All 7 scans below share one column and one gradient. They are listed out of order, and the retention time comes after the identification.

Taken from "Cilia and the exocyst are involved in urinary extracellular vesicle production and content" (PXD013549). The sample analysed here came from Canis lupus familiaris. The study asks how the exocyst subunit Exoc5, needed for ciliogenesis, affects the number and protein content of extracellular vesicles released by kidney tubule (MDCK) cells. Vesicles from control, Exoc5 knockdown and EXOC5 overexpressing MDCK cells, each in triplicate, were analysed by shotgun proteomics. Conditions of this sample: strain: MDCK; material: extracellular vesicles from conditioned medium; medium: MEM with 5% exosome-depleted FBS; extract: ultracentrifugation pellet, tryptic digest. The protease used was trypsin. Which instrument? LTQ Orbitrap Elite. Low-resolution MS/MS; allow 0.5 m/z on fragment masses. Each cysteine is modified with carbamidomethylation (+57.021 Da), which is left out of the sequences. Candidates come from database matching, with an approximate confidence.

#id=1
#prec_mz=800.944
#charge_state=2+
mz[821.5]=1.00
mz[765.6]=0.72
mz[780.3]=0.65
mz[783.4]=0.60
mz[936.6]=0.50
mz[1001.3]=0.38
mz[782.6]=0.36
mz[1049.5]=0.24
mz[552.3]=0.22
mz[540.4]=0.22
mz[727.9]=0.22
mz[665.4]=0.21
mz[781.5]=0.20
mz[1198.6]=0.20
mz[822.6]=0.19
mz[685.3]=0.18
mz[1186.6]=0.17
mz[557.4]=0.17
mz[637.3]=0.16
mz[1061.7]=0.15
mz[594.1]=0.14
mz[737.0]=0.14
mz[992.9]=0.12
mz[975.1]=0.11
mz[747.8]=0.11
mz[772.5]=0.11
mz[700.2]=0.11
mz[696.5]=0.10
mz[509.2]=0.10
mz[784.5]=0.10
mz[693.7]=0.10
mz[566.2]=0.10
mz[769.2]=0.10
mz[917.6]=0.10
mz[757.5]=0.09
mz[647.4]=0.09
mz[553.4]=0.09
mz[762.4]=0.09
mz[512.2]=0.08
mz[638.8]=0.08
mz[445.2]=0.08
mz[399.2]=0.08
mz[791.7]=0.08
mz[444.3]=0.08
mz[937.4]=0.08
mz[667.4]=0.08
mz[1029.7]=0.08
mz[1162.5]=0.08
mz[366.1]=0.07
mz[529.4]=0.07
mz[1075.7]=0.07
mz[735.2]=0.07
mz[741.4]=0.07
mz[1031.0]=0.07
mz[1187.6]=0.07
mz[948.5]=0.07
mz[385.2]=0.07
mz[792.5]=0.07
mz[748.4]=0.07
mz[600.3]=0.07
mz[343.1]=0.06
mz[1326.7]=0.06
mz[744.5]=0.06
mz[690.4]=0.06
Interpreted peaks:
y4	540.4
y7 +PAL	821.5
y8 +D	936.6
y9 +I	1049.5
y10 +H	1186.6
y10^2+	594.1
y13^2+ +TSI	744.5
b5	552.3
b6 +I	665.4
b7 +D	780.3
b9 +PA	948.5
b10 +L	1061.7
b11 +H	1198.6
b12 +Q	1326.7
b13^2+ +Q	727.9
y3-H2O	385.2
b6-H2O	647.4
b7-H2O	762.4
a6	637.3
b5 M+1	553.4
y7 M+1	822.6
y10 M+1	1187.6
Top candidate: ITSIHIDPALHQQK
How sure: confident
Other contenders: n/a
Eluted at 58.0 min

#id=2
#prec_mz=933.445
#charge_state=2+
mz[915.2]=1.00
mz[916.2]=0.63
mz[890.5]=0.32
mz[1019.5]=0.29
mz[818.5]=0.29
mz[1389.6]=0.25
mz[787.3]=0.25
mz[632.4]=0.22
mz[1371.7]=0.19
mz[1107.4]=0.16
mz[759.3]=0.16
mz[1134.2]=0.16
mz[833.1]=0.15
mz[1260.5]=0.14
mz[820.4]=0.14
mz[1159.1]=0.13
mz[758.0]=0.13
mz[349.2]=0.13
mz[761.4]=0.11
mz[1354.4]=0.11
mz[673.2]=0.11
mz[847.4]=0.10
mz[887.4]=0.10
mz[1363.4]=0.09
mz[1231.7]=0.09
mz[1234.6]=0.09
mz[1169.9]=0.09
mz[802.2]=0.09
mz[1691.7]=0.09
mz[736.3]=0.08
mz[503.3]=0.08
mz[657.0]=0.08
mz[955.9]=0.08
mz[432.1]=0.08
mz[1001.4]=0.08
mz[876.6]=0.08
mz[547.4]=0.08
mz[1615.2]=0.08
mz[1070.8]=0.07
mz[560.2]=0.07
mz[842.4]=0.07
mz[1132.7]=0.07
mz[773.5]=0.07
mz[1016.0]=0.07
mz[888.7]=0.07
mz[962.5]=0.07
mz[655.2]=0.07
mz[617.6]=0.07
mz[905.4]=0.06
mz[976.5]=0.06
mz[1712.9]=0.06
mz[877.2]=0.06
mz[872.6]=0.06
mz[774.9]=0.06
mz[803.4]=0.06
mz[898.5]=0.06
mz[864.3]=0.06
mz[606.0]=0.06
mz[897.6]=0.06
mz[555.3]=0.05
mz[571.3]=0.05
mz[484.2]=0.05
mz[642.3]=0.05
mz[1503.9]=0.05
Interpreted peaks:
y4	503.3
y5 +E	632.4
y6 +E	761.4
y7 +E	890.5
y8 +E	1019.5
y9 +L	1132.7
y10 +Q	1260.5
y11 +E	1389.6
y12^2+ +K	759.3
y13^2+ +F	833.1
y14^2+ +S	876.6
b3 +NSF	349.2
b7	847.4
b8 +E	976.5
b10 +EE	1234.6
b14	1691.7
y7-H2O	872.6
y8-H2O	1001.4
y11-H2O	1371.7
Top candidate: NSFKEQLEEEEEAKR
How sure: confident
Other contenders: n/a
Eluted at 62.7 min

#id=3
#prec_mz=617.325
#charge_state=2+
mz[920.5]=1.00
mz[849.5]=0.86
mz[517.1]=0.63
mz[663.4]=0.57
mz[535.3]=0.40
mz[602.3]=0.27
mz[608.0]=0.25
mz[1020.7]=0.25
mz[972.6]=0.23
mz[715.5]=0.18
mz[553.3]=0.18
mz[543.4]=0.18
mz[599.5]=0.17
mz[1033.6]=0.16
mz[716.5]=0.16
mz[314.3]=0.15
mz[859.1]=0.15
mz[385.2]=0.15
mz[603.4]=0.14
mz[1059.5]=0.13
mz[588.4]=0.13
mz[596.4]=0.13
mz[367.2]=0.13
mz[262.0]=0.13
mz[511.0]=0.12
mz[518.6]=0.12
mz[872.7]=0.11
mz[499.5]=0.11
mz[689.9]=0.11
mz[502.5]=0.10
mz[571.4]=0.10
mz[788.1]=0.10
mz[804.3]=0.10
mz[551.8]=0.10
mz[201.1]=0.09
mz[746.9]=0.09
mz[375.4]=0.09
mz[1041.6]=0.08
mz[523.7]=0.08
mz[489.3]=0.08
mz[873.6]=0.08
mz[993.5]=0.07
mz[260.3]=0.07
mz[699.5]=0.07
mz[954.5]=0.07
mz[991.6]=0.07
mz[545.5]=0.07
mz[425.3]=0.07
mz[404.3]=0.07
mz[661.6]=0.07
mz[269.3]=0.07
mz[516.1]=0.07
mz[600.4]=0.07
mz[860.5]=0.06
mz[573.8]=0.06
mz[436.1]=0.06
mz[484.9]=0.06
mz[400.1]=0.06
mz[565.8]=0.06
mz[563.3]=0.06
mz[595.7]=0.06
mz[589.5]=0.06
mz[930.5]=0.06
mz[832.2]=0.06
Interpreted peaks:
y2 +SR	262.0
y3 +L	375.4
y4 +C	535.3
y5 +Q	663.4
y6 +W	849.5
y6^2+	425.3
y7 +A	920.5
y8 +L	1033.6
y9^2+ +L	573.8
b2 +SL	201.1
b3 +L	314.3
b4 +A	385.2
b5 +W	571.4
b6 +Q	699.5
b8 +CL	972.6
b9 +S	1059.5
b4-H2O	367.2
b5-H2O	553.3
b8-H2O	954.5
b9-H2O	1041.6
y8^2+ or y4-H2O	517.1
Top candidate: SLLAWQCLSR
How sure: confident
Other contenders: n/a
Eluted at 110.4 min

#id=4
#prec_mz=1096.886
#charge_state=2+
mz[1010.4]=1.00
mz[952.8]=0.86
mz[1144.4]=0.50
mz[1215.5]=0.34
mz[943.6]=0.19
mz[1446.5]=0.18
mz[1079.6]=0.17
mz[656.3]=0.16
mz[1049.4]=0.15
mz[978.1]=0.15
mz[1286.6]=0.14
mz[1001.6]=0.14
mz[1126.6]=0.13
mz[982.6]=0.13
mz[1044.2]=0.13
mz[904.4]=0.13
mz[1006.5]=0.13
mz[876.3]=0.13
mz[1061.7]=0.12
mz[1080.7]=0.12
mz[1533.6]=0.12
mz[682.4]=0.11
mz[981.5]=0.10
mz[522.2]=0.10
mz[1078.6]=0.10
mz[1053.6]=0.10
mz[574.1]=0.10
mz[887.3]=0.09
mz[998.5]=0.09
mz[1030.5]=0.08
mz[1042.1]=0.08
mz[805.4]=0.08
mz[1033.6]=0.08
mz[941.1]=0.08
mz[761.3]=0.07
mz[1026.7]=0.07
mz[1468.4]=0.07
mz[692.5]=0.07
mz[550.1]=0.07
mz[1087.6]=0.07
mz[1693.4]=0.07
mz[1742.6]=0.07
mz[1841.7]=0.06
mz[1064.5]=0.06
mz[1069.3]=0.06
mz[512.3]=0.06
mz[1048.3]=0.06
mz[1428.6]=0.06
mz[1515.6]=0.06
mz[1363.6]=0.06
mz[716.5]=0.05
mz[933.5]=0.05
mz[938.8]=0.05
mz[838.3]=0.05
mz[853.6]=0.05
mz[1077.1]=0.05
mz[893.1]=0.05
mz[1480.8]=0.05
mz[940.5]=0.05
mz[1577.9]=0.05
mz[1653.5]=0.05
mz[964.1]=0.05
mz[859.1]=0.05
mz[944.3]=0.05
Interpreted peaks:
y5	522.2
y6 +C	682.4
y9 +SCT	1030.5
y11 +GG	1144.4
y12 +A	1215.5
y13 +A	1286.6
y14 +C	1446.5
y15 +S	1533.6
y17^2+ +NC	904.4
y18^2+ +P	952.8
y19^2+ +D	1010.4
b9	1049.4
b16	1742.6
y14-H2O	1428.6
y15-H2O	1515.6
y16-H2O^2+	838.3
y19-H2O^2+	1001.6
b15-H2O	1653.5
Top candidate: [Acetyl]-MDPNCSCAAGGSCTCAGSCK
How sure: confident
Other contenders: n/a
Eluted at 50.5 min

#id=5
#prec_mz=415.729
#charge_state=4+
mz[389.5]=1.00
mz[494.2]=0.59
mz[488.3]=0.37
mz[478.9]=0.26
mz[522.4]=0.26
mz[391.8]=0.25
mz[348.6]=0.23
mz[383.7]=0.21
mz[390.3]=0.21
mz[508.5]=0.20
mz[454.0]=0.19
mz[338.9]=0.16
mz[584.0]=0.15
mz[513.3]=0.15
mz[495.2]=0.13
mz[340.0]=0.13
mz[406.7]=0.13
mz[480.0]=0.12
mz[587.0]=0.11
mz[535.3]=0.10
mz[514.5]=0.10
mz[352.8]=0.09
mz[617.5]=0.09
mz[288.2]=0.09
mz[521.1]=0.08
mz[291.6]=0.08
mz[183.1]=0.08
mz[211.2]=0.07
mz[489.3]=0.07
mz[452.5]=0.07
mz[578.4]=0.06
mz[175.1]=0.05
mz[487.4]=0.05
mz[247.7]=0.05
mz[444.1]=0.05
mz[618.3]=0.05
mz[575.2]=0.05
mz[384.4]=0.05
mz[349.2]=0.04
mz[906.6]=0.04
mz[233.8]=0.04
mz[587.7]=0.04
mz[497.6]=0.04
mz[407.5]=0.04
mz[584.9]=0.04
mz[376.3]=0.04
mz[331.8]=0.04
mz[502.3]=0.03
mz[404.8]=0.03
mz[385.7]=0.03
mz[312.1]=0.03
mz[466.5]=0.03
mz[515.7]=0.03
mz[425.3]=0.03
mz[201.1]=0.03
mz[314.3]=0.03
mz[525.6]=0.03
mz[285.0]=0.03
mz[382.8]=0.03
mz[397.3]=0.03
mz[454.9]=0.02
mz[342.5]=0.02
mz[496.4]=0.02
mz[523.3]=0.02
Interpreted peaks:
y1 +R	175.1
y2 +L	288.2
y4 +VT	488.3
y5 +E	617.5
y8^2+ +SDH	478.9
y9^2+ +I	535.3
y10^2+ +P	584.0
y13^3+ +TRH	521.1
b2 +VT	201.1
b4 +RH	494.2
b6^2+ +PI	352.8
b8 +SD	906.6
b8^2+	454.0
b9^2+ +H	522.4
b9^3+	348.6
b10^2+ +E	587.0
b10^3+	391.8
b2-H2O	183.1
b9-H2O^2+	513.3
y3 or y10^3+	389.5
y4 M+1	489.3
b4 M+1	495.2
Top candidate: VTRHPISDHEVTLR
How sure: confident
Other contenders: n/a
Eluted at 42.4 min

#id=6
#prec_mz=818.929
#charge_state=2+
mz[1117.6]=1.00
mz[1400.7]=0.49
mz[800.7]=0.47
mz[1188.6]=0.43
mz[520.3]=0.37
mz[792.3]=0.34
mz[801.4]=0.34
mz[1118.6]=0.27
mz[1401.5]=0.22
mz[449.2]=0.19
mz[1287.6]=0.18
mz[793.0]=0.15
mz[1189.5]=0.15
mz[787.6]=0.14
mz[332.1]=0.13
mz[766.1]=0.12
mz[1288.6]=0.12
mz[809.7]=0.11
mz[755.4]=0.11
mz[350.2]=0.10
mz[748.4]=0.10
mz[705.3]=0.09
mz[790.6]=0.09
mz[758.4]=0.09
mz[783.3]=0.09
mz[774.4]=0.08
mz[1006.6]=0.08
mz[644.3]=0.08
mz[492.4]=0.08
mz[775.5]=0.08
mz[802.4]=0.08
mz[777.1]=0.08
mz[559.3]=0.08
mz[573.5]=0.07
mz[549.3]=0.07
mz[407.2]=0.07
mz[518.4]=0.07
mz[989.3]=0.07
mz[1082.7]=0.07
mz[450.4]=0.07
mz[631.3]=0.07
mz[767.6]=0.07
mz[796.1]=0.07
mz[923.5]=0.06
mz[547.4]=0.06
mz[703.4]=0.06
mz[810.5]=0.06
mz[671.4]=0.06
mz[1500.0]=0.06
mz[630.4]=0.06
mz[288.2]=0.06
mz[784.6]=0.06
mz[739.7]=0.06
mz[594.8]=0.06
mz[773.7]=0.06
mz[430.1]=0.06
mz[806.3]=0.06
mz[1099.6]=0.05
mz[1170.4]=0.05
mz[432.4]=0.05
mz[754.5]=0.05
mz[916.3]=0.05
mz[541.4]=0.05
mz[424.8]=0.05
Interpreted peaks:
y4	549.3
y11	1117.6
y11^2+	559.3
y12 +A	1188.6
y12^2+	594.8
y13 +V	1287.6
y13^2+	644.3
y14 +L	1400.7
b3 +HVL	350.2
b4 +V	449.2
b5 +A	520.3
y6-H2O	703.4
y11-H2O	1099.6
b3-H2O	332.1
a5	492.4
precursor-H2O^2+	809.7
b4 M+1	450.4
y11 M+1	1118.6
y12 M+1	1189.5
y13 M+1	1288.6
y14 M+1	1401.5
Top candidate: HVLVAPGNAGTACLEK
How sure: confident
Other contenders: n/a
Eluted at 58.5 min

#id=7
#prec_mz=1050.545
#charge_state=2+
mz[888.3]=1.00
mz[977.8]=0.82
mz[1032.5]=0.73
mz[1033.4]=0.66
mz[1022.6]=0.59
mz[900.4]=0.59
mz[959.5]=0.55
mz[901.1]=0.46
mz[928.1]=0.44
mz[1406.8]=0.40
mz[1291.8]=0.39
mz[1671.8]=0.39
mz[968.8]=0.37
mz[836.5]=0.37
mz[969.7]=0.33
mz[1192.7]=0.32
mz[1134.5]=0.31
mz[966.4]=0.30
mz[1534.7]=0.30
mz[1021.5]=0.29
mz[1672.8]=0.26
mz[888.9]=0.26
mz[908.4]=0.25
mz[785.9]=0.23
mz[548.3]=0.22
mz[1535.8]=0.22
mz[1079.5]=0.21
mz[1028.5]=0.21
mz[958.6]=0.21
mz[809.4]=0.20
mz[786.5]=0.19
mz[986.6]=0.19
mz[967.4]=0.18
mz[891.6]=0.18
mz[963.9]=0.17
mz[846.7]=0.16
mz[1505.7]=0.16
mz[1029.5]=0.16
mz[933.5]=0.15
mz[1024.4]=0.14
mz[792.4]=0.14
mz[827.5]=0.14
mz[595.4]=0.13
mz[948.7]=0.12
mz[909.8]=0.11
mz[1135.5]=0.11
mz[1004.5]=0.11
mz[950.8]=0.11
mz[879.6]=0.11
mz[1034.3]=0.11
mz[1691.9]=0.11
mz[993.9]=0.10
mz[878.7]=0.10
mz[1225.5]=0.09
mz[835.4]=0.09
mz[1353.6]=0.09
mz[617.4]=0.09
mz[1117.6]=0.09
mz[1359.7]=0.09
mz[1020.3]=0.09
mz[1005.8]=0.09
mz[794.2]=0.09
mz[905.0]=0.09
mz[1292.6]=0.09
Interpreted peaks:
y5	595.4
y8 +NQE	966.4
y9 +I	1079.5
y10 +I	1192.7
y11 +V	1291.8
y12 +D	1406.8
y13 +K	1534.7
y14 +H	1671.8
y14^2+	836.5
y15^2+ +K	900.4
b7	809.4
b8 +V	908.4
b9 +I	1021.5
b10 +I	1134.5
b13 +NQE	1505.7
b15 +GE	1691.9
b16^2+ +Y	928.1
b17^2+ +V	977.8
y7-NH3	835.4
b5-H2O	548.3
b7-NH3	792.4
b9-NH3	1004.5
b10-NH3	1117.6
b12-NH3	1359.7
y8 M+1	967.4
b10 M+1	1135.5
y13 M+1	1535.8
y14 M+1	1672.8
Top candidate: NADKHKDVIINQEGEYVK
How sure: confident
Other contenders: n/a
Eluted at 49.6 min